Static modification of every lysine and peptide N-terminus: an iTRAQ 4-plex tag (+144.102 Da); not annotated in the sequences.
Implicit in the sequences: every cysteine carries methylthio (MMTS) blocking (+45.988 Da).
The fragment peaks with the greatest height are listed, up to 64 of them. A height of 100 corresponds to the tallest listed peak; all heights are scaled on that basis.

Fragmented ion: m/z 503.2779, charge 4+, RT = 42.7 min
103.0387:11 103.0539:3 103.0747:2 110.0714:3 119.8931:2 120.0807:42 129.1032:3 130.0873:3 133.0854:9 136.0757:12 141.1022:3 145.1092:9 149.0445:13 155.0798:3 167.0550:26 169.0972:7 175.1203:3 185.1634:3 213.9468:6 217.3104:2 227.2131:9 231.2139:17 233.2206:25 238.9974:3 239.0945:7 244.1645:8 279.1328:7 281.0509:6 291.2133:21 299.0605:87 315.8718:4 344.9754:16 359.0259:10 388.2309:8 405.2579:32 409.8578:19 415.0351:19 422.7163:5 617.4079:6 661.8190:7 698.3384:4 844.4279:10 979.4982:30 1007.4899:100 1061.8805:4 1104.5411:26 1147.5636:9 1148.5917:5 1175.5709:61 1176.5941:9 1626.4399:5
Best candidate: IRDEEGYPAFAIVNK, probability 50% / IRDEEGYPAFALVNK, probability 50%
The I/L forms fit the peaks equally well.
Precursor neutral mass: 2009.082 Da
Ions assigned, assuming the first:
120.0807 imm F
136.0757 imm Y
141.1022 int PA-CO
145.1092 whole tag
169.0972 int PA
291.2133 y1
388.2309 y2-NH3
405.2579 y2
422.7163 b6++
617.4079 y4
661.8190 b10++
844.4279 b6
979.4982 a7
1007.4899 b7
1104.5411 b8
1175.5709 b9

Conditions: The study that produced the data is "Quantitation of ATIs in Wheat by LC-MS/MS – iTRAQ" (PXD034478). The study covers Triticum aestivum and Triticum turgidum subsp. durum. Sample details: material: wholemeal flour (grain); extract: total extractable protein (50% 1-propanol, Tris-HCl, DTT), tryptic peptides; itraq mix: control cultivar (114, 116) and ATI-silenced line (115, 117). The protease here was trypsin. Instrument = Q Exactive HF.